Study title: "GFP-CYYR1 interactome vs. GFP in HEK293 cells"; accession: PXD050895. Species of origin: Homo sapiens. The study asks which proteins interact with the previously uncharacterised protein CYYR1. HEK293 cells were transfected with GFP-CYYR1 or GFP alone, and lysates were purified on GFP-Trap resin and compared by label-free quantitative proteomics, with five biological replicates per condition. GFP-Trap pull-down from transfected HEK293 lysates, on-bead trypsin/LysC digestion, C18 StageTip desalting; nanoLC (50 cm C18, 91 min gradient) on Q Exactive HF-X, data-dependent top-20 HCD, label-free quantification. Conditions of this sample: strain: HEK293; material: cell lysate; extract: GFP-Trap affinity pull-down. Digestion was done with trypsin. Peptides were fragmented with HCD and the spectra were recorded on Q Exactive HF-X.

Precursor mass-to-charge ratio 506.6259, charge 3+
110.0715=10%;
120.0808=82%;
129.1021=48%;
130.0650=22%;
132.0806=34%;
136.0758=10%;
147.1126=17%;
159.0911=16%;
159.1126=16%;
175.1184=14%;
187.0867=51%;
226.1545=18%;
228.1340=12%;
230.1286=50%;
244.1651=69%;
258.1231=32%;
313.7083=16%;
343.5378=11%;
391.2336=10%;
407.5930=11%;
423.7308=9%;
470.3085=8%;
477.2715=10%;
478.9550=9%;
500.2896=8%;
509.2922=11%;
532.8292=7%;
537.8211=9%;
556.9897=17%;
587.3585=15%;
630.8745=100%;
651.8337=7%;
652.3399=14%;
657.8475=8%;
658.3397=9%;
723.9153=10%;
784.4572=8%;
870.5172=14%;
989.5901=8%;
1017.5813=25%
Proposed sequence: AWSVARLSQKFPK [99%]
Calculated mass: 1516.8514 Da
From protein: Albumin (ALB, P02769)
Precursor neutral mass: 1516.856 Da
Order taken from the database: A5-K10
What each peak is: 120.0808 (imm(F)), 129.1021 (y1-H2O), 147.1126 (y1), 159.0911 (imm(W)), 226.1545 (y2-H2O), 230.1286 (a2), 244.1651 (y2), 258.1231 (b2), 391.2336 (y3), 537.8211 (y9++), 587.3585 (y10++), 630.8745 (y11++), 723.9153 (y12++)